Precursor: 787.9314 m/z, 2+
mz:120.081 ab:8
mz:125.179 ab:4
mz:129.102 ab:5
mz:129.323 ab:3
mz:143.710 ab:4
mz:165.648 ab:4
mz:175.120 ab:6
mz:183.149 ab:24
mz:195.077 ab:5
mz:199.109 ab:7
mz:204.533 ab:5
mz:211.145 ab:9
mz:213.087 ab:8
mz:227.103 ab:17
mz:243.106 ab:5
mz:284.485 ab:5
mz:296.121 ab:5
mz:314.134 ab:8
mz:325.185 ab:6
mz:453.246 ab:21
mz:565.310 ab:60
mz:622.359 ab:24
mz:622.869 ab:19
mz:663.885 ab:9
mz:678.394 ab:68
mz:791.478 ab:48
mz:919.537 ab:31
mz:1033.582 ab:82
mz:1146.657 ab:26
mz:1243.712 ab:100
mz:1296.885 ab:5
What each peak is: y(1) at 175.120 | y(5) at 565.310 | y(6) at 678.394 | y(7) at 791.478 | y(8) at 919.537 | y(9) at 1033.582 | y(10) at 1146.657 | y(11) at 1243.712 | y(11)++ at 622.359 | y(12)-H2O++ at 663.885 | b(2)-H2O at 213.087 | b(3)-H2O at 314.134 | int(PL-CO) at 183.149 | int(TP) at 199.109 | int(PL) at 211.145 | int(PLN) at 325.185 | int(PLNQ) at 453.246
Potential peptides:
- ETTPLNQILGGYLR	99%
Calculated mass: 1573.8464 Da
Error: +1.2 ppm
Explained intensity: 85%
Backbone bonds with an ion: 8 of 13
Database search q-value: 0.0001

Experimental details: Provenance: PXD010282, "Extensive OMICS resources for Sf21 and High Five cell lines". Organisms in this study: Spodoptera frugiperda and Trichoplusia ni. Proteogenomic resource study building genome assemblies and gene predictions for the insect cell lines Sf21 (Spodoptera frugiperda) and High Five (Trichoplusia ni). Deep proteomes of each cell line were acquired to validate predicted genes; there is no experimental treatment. Protease used: trypsin. Processing: isotope clusters collapsed and converted to charge 1; other peaks left as measured.